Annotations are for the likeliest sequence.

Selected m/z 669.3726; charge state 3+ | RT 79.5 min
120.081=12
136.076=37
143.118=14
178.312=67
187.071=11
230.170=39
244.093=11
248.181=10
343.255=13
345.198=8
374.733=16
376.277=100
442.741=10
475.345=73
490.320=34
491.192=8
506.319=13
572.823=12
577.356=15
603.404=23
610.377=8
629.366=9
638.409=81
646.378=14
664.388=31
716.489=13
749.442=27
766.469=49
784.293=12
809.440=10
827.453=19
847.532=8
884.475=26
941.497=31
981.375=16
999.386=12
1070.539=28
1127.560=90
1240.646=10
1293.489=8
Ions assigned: y1 at 376.277 | b9 at 1127.560 | y3 at 638.409 | y2 at 475.345 | y4 at 766.469 | cleaved tag at 230.170 | Imm-Y at 136.076 | b4 at 664.388 | b7 at 941.497 | b8 at 1070.539 | y4-NH3 at 749.442 | b6 at 884.475 | b5 at 827.453 | b3 at 577.356 | b4-H2O at 646.378 | b2 at 506.319 | b1 at 343.255 | internal GE at 187.071 | internal GGE at 244.093 | b10 at 1240.646 | b5-H2O at 809.440
Top hit: [TMT6plex]-IYASYGGEGIQYVK[TMT6plex] - very high
Modifications: a TMT 6/10/11-plex tag on the N-terminus and a TMT 6/10/11-plex tag on K14
Molecular formula: C88[13C]8H146N18[15N]2O26
Monoisotopic mass: 2005.0926 Da
Precursor mass error: +1.7 ppm
Cleavages seen: 13 of 13
Residues whose order the peaks leave open: none

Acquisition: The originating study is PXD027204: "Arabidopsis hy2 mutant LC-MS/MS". Sample organism: Arabidopsis thaliana. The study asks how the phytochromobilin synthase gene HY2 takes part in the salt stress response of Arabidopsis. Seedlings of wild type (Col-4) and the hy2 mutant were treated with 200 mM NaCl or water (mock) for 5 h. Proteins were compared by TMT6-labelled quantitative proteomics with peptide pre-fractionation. Recorded for this sample: strain: Col-4; material: seedlings; genotype: wild type; medium: half-strength Murashige and Skoog, 1% sucrose, agar; fraction: 5. Enzymatic digestion was performed using trypsin. Acquisition: HCD on Orbitrap Fusion Lumos.